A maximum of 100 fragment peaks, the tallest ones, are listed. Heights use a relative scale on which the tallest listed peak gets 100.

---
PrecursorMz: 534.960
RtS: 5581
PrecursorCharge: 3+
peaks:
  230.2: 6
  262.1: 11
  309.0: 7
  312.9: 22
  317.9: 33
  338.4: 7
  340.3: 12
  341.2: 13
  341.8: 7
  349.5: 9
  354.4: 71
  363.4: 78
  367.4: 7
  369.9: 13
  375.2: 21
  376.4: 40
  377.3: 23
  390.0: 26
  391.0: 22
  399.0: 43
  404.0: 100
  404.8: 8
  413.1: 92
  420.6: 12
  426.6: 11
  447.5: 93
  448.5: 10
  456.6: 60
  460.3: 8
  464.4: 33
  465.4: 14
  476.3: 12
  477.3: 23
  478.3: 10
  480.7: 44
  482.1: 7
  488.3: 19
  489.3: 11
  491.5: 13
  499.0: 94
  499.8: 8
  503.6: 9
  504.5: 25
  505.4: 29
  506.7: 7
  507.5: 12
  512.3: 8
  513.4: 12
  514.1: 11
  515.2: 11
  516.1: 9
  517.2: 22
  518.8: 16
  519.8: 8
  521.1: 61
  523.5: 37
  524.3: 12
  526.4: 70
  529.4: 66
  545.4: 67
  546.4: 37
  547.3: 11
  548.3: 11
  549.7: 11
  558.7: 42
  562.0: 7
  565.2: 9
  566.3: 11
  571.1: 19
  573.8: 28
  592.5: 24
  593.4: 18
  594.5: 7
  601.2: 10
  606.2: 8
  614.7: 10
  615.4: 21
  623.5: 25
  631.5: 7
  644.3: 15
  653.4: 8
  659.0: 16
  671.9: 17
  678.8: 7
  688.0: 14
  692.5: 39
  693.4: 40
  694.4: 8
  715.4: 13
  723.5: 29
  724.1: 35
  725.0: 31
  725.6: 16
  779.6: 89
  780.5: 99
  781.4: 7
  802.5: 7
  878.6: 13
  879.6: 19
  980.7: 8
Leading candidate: [TMT6plex]-PHC[Carbamidomethyl]TVSFGLLSR - 0.99
Modified residues: a TMT 6/10/11-plex tag on the N-terminus and carbamidomethylation on C3
Intensity explained: 23%
Taxon: Homo sapiens
Marked peaks: y2 262.1; b3^2 312.9; b4^2 363.4; y3 375.2; b5^2 413.1; b6^2 456.6; b2 464.4; y4 488.3; y5 545.4; b8^2 558.7; y6 692.5; y7 779.6; y8 878.6

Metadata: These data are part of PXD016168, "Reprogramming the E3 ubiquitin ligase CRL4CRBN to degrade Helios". The sample under study is from Homo sapiens. Protease used: trypsin. Mass spectrometer: Orbitrap Fusion Lumos. Fragmentation method: CID. MS2 resolution: low (0.5 m/z tolerance).